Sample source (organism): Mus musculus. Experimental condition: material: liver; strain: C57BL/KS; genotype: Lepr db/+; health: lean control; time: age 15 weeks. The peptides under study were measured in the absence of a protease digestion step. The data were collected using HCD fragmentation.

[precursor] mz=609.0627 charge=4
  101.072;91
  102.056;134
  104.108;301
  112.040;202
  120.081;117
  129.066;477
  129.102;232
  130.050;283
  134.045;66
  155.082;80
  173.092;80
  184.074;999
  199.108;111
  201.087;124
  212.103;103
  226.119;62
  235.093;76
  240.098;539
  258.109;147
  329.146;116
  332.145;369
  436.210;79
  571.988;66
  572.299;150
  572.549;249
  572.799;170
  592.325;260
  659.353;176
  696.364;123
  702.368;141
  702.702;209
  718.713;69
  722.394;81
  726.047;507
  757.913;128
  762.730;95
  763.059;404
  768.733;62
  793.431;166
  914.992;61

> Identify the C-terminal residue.
Aspartate, symbol D.

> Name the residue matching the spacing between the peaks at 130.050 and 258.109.
The residue matching the gap of 128.059 is glutamine (Q), residue mass 128.059.

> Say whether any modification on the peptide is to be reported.
Yes, it is modified: acetylation on the N-terminus.

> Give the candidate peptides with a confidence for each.
(ac)-SQAEFDKAAEEVKRLKTQPTD (prob. 99%)

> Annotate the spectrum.
y1 134.045 | y2 235.093 | y3 332.145 | y12++ 722.394 | y13++ 757.913 | y14++ 793.431 | y15+++ 571.988 | y16++ 914.992 | y17+++ 659.353 | y18+++ 702.368 | y19+++ 726.047 | y20+++ 768.733 | b1 130.050 | b2 258.109 | b3 329.146 | b2-H2O 240.098 | a1 102.056 | internal-AE-CO 173.092 | internal-PT 199.108 | internal-AE 201.087 | internal-QP 226.119 | immonium Q 101.072 | immonium F 120.081 | y18+++ isotope 702.702